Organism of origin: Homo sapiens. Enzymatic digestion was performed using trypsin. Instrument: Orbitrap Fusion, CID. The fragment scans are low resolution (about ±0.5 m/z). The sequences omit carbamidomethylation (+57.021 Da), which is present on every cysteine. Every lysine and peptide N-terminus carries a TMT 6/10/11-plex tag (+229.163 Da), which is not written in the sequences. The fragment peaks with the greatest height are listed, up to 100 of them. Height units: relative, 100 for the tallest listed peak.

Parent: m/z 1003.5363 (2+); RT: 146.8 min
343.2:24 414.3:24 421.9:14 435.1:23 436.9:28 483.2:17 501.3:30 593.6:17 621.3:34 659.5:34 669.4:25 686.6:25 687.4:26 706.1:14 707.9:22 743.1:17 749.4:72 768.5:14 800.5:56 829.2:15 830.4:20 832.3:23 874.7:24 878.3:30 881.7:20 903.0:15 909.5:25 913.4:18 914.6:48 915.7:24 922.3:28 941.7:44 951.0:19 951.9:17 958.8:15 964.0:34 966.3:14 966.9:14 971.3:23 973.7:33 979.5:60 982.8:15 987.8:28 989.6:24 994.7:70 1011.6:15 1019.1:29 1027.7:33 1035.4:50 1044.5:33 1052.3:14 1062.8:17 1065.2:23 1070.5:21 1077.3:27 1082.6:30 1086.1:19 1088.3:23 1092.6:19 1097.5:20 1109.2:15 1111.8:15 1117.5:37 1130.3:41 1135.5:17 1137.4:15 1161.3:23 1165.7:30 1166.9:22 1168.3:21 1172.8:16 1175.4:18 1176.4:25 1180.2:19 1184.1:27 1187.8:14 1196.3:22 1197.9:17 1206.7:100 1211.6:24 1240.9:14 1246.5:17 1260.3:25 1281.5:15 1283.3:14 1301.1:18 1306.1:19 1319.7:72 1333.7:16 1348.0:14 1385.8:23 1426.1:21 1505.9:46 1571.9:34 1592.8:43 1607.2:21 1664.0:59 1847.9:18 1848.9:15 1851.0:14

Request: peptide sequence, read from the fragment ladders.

The precursor m/z of 1003.5363 at charge 2+ translates to a neutral mass of 2005.058 Da.

In the y series, reading runs from the C-terminus and begins at water plus a proton (19.018):
y(n) 621.3: +602.3 = an unassigned stretch
y(n) 749.4: +128.1 = Q
y(n) 979.5: +230.1 = a gap that may be D + D, or E + T, or M + V (this step gives no order)
y(n) 1092.6: +113.1 = L/I
y(n) 1206.7: +114.1 = N
y(n) 1319.7: +113.0 = L/I
y(n) 1505.9: +186.2 = W
y(n) 1592.8: +86.9 = S
y(n) 1664.0: +71.2 = A
Mass difference, last y ion to MH+: 342.1 = L/I with the terminal +229.16

b series (read from the N-terminus; start 1.007, a proton):
b1 343.2: +342.2 = L/I with the terminal +229.16
b2 414.3: +71.1 = A
b3 501.3: +87.0 = S
b4 687.4: +186.1 = W
b5 800.5: +113.1 = L/I
b6 914.6: +114.1 = N
b7 1027.7: +113.1 = L/I
b(n) 1385.8: +358.1 = an unassigned stretch
b(n) 1571.9: +186.1 = W
Delta mass, final b ion to full peptide (MH+ minus water): 416.2 = an unassigned stretch

These steps get as far as LASWLNL(230.1 Da)QW(416.2 Da), leaving the gaps open. I and L are not distinguished.

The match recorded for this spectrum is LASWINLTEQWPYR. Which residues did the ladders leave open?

TE weighs 230.090, for the gap of 230.1.
PYR weighs 416.217, for the gap of 416.2.
Whole peptide: calculated 2005.062 Da, measured 2005.058.

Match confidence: 0.99
Fragment ions: 1206.7 -> y9 | 1319.7 -> y10 | 749.4 -> y5 | 994.7 -> prec-H2O^2 | 979.5 -> y7 | 1664.0 -> y13 | 800.5 -> b5 | 914.6 -> b6 | 1505.9 -> y11 | 1592.8 -> y12 | 1571.9 -> b11 | 621.3 -> y4 | 659.5 -> a4 | 1027.7 -> b7 | 501.3 -> b3 | 687.4 -> b4 | 669.4 -> b4-H2O | 414.3 -> b2 | 343.2 -> b1 | 915.7 -> b6 iso1 | 1385.8 -> b10 | 1092.6 -> y8